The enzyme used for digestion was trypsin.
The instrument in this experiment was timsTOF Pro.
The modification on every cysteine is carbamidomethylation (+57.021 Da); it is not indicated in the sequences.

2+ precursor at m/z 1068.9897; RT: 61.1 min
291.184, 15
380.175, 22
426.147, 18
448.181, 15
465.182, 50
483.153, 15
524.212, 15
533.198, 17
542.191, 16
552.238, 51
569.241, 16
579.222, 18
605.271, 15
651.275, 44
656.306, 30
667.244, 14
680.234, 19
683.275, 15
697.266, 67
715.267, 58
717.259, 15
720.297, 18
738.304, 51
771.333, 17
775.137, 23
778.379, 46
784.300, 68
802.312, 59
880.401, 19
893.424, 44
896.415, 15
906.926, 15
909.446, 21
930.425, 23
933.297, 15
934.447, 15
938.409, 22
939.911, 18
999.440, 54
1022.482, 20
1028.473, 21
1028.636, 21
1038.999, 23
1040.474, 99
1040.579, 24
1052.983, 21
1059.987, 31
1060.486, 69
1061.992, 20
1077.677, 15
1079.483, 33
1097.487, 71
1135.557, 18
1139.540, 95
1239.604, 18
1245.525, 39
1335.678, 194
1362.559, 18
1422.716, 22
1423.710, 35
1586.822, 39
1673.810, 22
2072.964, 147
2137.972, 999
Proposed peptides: {"M[+15.9949]LGM[+15.9949]SYSPVVFDTSDQTVK": "90%"}
PTMs: oxidation on M1 and oxidation on M4; Monoisotopic mass: 2135.9755 Da; Error: -5.0 ppm; Bonds covered: 7 of 18; Measured neutral mass: 2135.965 Da; Residues the ladder does not order: M1-M4, S5-Y6, P8-V9, T13-K19
Annotated peaks: {"1335.678": "y12", "1040.474": "y9", "1139.540": "y10", "1097.487": "b10", "1060.486": "precursor-17(2+)", "784.300": "b7-18", "697.266": "b6-18", "802.312": "b7", "715.267": "b6", "738.304": "b7-64", "465.182": "b4", "778.379": "y7", "893.424": "y8", "651.275": "b6-64", "1423.710": "y13 isotope", "1079.483": "b10-18", "1059.987": "precursor-18(2+)", "930.425": "y17-17(2+)", "1422.716": "y13", "1022.482": "y9-18"}